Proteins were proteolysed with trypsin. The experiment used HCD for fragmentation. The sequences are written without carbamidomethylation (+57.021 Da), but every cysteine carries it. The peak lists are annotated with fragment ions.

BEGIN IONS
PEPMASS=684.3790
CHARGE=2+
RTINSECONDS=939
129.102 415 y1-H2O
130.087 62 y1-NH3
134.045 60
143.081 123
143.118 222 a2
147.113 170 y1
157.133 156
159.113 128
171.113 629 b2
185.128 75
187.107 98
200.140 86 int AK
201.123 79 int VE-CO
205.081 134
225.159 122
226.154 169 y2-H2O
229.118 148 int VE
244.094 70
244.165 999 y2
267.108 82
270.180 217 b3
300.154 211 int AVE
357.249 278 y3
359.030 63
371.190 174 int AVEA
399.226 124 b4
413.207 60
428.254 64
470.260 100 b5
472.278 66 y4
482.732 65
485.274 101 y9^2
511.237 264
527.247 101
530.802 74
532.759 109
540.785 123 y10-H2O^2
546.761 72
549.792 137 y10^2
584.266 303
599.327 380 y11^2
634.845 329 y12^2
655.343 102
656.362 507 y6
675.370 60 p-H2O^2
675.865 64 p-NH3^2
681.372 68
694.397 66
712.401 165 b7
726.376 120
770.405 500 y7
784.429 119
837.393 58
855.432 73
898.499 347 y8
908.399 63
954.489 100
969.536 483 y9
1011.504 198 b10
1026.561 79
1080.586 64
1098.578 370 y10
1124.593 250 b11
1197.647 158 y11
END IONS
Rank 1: VAVEAKNPSDLPK (99%)
Modified residues: none; Chemical formula: C60H102N16O20; Precursor mass error: -1.6 ppm; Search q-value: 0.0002; Precursor neutral mass: 1366.743 Da